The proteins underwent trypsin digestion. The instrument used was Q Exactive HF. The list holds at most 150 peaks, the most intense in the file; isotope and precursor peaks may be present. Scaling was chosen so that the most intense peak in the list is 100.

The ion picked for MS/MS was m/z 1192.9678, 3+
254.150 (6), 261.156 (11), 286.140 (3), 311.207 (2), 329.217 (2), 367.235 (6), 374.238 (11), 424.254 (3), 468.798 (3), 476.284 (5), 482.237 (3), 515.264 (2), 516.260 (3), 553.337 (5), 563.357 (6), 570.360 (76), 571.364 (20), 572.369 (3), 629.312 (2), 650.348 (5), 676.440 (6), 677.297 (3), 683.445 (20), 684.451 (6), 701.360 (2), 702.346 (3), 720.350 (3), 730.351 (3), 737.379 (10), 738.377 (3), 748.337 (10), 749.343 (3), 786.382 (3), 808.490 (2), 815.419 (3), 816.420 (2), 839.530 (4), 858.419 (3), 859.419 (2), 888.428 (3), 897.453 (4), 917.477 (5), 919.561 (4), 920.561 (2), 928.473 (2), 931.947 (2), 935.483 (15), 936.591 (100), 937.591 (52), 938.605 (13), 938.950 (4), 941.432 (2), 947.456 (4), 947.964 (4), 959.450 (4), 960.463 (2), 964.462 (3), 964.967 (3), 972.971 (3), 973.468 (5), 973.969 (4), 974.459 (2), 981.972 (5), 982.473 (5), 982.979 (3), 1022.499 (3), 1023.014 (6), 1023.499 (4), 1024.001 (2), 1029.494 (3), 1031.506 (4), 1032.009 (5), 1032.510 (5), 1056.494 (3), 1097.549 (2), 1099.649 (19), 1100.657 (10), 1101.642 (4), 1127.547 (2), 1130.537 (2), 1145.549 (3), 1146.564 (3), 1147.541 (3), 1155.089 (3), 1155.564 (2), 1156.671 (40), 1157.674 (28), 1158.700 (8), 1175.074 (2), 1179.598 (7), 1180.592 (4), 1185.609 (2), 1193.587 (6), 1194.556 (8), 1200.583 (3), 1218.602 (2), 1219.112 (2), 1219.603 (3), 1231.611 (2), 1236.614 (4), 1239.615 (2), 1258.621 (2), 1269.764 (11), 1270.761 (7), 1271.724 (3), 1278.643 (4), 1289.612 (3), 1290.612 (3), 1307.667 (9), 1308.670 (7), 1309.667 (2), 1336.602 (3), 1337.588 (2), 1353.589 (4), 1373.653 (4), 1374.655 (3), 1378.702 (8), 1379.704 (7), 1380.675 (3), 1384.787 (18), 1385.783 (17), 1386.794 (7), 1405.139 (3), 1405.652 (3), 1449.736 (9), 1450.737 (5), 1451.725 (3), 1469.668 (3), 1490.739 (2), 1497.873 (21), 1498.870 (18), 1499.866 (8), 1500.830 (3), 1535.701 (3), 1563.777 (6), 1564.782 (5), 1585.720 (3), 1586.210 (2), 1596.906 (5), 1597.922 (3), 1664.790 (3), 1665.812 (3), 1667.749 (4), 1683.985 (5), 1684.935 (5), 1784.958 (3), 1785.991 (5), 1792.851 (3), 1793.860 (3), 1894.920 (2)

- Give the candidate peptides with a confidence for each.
  SKIFSSSPTPFGAAANTQTSVIDLGYPGVLPVLNK
Confidence: 99%

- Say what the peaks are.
  254.150 is PGV internal, 261.156 is y2, 286.140 is SPT internal, 311.207 is b3-H2O, 329.217 is b3, 367.235 is PGVL internal, 374.238 is y3, 424.254 is PVLN internal, 468.798 is y9++, 476.284 is b4, 515.264 is PFGAAA internal, 553.337 is y5-NH3, 563.357 is PGVLPV internal, 570.360 is y5, 571.364 is y5 iso1, 572.369 is y5 iso2, 650.348 is b6, 683.445 is y6, 684.451 is y6 iso1, 720.350 is b7-NH3, 737.379 is b7, 738.377 is b7 iso1, 839.530 is y8, 888.428 is b18-NH3++, 917.477 is b9-H2O, 919.561 is y9-NH3, 920.561 is y9-NH3 iso1, 935.483 is b9, 936.591 is y9, 937.591 is y9 iso1, 947.456 is b19++, 947.964 is b19++ iso1, 981.972 is b20-H2O++, 982.473 is b20-H2O++ iso1, 982.979 is b20-H2O++ iso2, 1031.506 is b21-H2O++, 1032.009 is b21-H2O++ iso1, 1032.510 is b21-H2O++ iso2, 1099.649 is y10, 1100.657 is y10 iso1, 1145.549 is b23-H2O++, 1156.671 is y11, 1157.674 is y11 iso1, 1179.598 is b11, 1180.592 is b11 iso1, 1218.602 is b12-H2O, 1219.603 is b12-H2O iso1, 1236.614 is b12, 1239.615 is b25++, 1269.764 is y12, 1270.761 is y12 iso1, 1290.612 is b13-NH3, 1307.667 is b13, 1308.670 is b13 iso1, 1309.667 is b13 iso2, 1378.702 is b14, 1379.704 is b14 iso1, 1384.787 is y13, 1385.783 is y13 iso1, 1386.794 is y13 iso2, 1449.736 is b15, 1450.737 is b15 iso1, 1497.873 is y14, 1498.870 is y14 iso1, 1499.866 is y14 iso2, 1563.777 is b16, 1564.782 is b16 iso1, 1596.906 is y15, 1597.922 is y15 iso1, 1683.985 is y16, 1792.851 is b18, 1793.860 is b18 iso1